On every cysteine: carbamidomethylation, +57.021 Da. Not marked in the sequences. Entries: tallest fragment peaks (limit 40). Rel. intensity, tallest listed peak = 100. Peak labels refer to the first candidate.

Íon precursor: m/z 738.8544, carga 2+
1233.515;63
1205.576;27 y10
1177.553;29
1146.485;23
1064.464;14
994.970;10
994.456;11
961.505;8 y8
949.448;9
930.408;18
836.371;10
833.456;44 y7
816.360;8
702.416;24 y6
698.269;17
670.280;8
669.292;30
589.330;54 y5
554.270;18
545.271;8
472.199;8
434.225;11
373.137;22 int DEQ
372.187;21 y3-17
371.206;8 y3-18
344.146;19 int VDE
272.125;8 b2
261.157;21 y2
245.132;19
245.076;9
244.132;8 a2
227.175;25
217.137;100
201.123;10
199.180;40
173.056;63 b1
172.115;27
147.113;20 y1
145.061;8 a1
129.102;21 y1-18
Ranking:
#1 (carb)-EVDEQMLSIQNK, 90%
Modified residues: carbamylation on the N-terminus
Elemental formula: C60H101N17O24S
Calculated monoisotopic mass: 1475.6926 Da
Precursor mass error: +1.1 ppm
Intensity explained: 42%
Backbone bonds with an ion: 8 of 11
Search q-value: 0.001
Observed mass: 1475.694 Da

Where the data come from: Species listed for the study: Spodoptera frugiperda and Trichoplusia ni. Recorded for this sample: strain: High Five; material: cells; extract: tryptic peptides, high pH reversed-phase prefractionated; method: MaxQuant Andromeda peak list, HCD FTMS. Enzymatic digestion was performed using trypsin. Where isotope peaks gave a fragment's charge, it was converted to its singly charged m/z.